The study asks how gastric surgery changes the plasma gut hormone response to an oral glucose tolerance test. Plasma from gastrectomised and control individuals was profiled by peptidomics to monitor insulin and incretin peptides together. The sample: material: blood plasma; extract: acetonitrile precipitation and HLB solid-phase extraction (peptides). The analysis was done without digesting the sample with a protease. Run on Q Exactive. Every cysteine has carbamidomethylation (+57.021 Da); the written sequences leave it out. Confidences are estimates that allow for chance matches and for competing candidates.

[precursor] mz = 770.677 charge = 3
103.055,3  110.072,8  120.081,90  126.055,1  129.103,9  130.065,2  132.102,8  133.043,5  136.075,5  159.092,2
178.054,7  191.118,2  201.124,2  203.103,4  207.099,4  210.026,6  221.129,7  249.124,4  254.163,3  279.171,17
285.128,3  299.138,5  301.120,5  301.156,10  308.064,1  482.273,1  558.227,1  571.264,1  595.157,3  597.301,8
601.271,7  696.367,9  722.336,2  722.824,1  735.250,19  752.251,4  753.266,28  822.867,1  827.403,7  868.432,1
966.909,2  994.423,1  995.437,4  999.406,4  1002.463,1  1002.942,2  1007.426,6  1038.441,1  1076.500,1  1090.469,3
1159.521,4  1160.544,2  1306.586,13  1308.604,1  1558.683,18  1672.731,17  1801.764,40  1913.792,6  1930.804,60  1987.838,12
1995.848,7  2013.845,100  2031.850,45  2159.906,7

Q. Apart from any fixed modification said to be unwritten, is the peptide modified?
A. No reportable modification.

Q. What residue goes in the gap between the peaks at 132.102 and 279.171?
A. Here the gap is 147.069, a match for phenylalanine (F) with its residue mass of 147.068.

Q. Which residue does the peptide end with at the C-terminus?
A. L/I (leucine or isoleucine).

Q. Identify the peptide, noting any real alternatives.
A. RPEVDVMCTAFHDNEETFL, probability 99%

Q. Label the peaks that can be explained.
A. 110.072 = H immonium, 120.081 = F immonium, 132.102 = y1, 133.043 = C(cam) immonium, 221.129 = internal-TF-28, 249.124 = internal-TF, 254.163 = b2, 279.171 = y2, 482.273 = b4, 571.264 = b10-18^2+, 597.301 = b5, 696.367 = b6, 722.336 = b12^2+, 827.403 = b7, 1007.426 = b17-18^2+, 1159.521 = b10, 1306.586 = b11, 1558.683 = b13, 1672.731 = b14, 1801.764 = b15, 1913.792 = b16-17, 1930.804 = b16, 2013.845 = b17-18, 2031.850 = b17

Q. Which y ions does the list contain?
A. y1 and y2.

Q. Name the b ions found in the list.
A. b2, b4, b5, b6, b7, b10, b11, b12, b13, b14, b15, b16 and b17.

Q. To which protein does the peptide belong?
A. Albumin (ALB, P02768), residues 141 to 159.